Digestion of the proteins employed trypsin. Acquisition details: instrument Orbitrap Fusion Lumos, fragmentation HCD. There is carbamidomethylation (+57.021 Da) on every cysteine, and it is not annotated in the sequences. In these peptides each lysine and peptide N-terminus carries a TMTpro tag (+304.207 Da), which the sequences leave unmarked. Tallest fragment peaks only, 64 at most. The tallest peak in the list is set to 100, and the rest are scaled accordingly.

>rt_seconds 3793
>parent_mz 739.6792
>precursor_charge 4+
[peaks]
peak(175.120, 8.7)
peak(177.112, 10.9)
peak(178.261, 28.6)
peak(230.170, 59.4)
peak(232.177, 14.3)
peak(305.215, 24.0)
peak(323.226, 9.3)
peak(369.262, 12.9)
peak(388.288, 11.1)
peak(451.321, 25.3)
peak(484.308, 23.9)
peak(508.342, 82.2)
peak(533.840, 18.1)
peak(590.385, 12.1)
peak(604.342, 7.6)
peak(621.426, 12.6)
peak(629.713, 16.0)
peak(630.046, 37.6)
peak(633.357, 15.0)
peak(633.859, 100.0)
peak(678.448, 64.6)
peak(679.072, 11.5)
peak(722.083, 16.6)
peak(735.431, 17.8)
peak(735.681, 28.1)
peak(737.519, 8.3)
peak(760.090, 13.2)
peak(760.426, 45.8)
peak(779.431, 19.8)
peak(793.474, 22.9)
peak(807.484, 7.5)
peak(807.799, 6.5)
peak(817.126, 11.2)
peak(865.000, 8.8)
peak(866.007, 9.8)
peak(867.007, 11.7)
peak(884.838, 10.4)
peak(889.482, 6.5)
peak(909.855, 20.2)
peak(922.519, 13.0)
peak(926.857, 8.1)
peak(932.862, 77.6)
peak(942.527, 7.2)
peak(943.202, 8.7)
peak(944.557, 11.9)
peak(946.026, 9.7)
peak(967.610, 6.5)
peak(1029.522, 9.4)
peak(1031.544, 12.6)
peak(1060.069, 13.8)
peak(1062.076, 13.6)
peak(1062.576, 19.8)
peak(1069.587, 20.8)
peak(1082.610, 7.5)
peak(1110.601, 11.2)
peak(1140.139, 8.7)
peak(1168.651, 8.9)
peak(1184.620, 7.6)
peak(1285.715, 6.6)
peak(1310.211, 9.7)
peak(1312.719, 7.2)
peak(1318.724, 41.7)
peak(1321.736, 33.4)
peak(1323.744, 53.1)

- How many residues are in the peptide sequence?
  Residues: 15.

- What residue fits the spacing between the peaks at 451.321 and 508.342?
  The interval measures 57.021 and matches glycine (G), residue mass 57.021.

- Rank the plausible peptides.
  KTEVLCKDFEDGIGK (prob. 99%)

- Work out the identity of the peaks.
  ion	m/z
tag ion	305.215
b_1^2	369.262
y_1	451.321
b_3^2	484.308
y_2	508.342
b_4^2	533.840
b_5^2	590.385
y_3	621.426
b_8^3	629.713
y_4	678.448
precursor-NH3^4	735.431
precursor-NH3^4 iso1	735.681
b_1	737.519
b_11^3	760.090
y_5	793.474
y_6	922.519
b_3	967.610
y_7	1069.587
y_8	1184.620

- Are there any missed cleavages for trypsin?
  The chain stayed uncut after K1 and K7, which makes 2.

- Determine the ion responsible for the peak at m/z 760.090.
  The identity of the m/z 760.090 peak is b_11^3: the first 11 residues (KTEVLCKDFED), charge 3+.

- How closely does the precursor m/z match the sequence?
  Computed m/z 739.6796, giving -0.5 ppm error.

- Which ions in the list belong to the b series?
  b1, b3, b4, b5, b8 and b11.